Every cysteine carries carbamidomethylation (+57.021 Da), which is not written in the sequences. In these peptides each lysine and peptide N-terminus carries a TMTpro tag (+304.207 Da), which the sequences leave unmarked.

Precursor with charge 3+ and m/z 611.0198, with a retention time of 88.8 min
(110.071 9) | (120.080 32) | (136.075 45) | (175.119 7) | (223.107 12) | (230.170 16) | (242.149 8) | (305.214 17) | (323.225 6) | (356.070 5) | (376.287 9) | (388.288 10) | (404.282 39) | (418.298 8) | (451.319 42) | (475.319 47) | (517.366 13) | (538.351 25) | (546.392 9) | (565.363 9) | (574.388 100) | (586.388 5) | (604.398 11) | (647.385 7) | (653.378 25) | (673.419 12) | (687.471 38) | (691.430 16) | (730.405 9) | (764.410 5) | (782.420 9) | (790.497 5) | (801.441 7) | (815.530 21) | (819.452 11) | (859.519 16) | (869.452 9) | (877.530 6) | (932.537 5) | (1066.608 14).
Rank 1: VAVIQFSEDSK, 0.99
Modified residues: only the fixed ones
Error: -0.5 ppm
Explained intensity: 62%
Backbone bonds with an ion: 10 of 10
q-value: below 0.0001
Source protein: Collagen alpha-3(VI) chain (Col6a3, E9PWQ3)
Position in protein: 1268-1278
Organism: Mus musculus
Precursor neutral mass: 1830.038 Da
Order not fixed by the main ion series: none
Ion assignments: 120.080 F immonium, 242.149 int IQ, 305.214 whole tag, 376.287 a1, 404.282 b1, 451.319 y1, 475.319 b2, 538.351 y2, 546.392 a3, 574.388 b3, 653.378 y3, 687.471 b4, 764.410 y4-H2O, 782.420 y4, 815.530 b5, 869.452 y5

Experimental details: The origin of the sample is Mus musculus. Sample conditions: material: chondrocytes; extract: total protein (unenriched); fraction: 09. Proteins were subjected to digestion with trypsin. What were the spectra measured on? Orbitrap Fusion Lumos.